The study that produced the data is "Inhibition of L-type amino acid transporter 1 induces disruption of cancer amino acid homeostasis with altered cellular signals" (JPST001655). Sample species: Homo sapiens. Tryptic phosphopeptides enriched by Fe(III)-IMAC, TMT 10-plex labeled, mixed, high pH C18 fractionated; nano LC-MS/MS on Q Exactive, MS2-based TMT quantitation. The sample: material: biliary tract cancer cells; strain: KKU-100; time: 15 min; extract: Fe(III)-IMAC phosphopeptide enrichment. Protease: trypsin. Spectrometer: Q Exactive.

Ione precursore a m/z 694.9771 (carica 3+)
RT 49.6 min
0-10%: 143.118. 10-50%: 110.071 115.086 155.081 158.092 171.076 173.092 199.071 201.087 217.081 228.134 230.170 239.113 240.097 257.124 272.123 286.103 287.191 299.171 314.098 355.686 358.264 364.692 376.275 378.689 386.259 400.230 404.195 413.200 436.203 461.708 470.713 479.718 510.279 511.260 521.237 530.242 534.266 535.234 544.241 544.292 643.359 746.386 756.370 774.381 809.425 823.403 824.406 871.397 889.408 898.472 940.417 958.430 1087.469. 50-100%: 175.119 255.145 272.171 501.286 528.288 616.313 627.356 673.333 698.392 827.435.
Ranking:
- (tmt)-GVDDGTDS(ph)EAEAVQQPR - probable, 95%
Chemical formula: C78[13C]4H133N23[15N]O37P
Calculated mass: 2081.9106 Da
Share of listed intensity explained: 74%
Cleavages seen: 15 of 16
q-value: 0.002
Protein: Histone-lysine N-methyltransferase 2B (KMT2B, Q9UMN6)
Residues: 2063-2079
Precursor neutral mass: 2081.909 Da
Peak labels:
175.12 y1
272.17 y2
400.23 y3
528.29 y4
627.36 y5
698.39 y6
827.44 y7
898.47 y8
287.19 b1
386.26 b2
501.29 b3
616.31 b4
673.33 b5
774.38 b6
889.41 b7
158.09 y1-NH3
255.15 y2-NH3
510.28 y4-H2O
511.26 y4-NH3
809.43 y7-H2O
756.37 b6-H2O
871.40 b7-H2O
958.43 b8-H3PO4
1087.47 b9-H3PO4
358.26 a2
746.39 a6
173.09 internal EA-CO
199.07 internal TD-H2O
201.09 internal EA
217.08 internal TD
228.13 internal VQ
257.12 internal QQ
272.12 internal AEA
299.17 internal AVQ
230.17 cleaved tag